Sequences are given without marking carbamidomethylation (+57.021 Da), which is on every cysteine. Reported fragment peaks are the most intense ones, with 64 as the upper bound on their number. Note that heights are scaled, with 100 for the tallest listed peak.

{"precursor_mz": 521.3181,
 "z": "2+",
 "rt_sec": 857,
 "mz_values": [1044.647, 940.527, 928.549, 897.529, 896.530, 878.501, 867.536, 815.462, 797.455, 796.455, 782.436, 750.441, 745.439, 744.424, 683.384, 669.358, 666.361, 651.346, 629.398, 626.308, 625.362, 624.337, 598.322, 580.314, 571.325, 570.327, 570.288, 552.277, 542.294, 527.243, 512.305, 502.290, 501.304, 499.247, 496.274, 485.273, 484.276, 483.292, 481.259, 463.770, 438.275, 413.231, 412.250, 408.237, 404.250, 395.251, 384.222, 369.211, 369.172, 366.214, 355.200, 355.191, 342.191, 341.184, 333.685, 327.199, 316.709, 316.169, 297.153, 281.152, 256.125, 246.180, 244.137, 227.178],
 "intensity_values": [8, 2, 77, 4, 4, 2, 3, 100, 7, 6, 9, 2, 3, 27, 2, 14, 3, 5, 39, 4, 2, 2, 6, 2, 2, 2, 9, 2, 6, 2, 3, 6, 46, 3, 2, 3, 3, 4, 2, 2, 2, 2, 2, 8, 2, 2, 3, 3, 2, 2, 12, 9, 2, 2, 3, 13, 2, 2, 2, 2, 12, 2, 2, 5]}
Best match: LLADKPSAVK
Assignment confidence: 99%
Competing matches: -
Molecular formula: C47H84N12O14
Theoretical neutral mass: 1040.6230 Da
Bond coverage: 7 of 9
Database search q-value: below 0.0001
From protein: Succinylglutamate desuccinylase/Aspartoacylase catalytic domain-containing protein (BruAb1_0312, Q57F72)
What each peak is: 227.178: b2, 246.180: y2, 341.184: internal DKP, 355.200: internal PSAV, 384.222: internal KPSA, 404.250: y4, 408.237: y8^2+, 483.292: y5-18, 484.276: y5-17, 501.304: y5, 629.398: y6, 744.424: y7, 796.455: b8, 797.455: y8-18, 815.462: y8, 878.501: b9-17, 928.549: y9

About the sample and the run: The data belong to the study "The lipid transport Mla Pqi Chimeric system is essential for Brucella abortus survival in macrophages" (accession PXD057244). The sample under study is from Brucella abortus. Digest: trypsin. What were the spectra measured on? timsTOF Pro.